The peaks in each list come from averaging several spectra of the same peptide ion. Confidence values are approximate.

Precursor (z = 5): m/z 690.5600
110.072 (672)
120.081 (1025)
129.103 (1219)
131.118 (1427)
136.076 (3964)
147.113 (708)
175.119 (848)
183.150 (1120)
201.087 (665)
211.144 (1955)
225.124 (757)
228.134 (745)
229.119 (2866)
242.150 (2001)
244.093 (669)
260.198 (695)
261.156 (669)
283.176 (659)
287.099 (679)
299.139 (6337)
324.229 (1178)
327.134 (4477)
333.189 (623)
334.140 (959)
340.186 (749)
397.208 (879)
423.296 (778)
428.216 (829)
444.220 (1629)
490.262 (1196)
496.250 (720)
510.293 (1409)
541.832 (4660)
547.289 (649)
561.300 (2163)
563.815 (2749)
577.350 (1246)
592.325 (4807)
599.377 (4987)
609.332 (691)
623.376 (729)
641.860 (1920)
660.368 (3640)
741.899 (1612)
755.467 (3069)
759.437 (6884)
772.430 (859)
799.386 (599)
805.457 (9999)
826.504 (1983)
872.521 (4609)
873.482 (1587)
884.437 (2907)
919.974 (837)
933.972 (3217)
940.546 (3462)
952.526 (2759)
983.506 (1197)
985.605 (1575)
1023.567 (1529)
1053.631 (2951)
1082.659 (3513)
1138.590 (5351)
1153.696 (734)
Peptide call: N(+0.98)GDFGDKTGVILGHEGIGVVAEVGPGVTSLKPGDR
Conf.: 0.60
Close rivals: another sequence or form [0.40]
Matched peaks:
592.33  y12++
563.82  y11++
641.86  y13++
444.22  y4+
741.90  y15++
873.48  y8+
120.08  immonium F
772.43  y7+
175.12  y1+
110.07  immonium H

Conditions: Sample: Escherichia coli. Frag. method: HCD.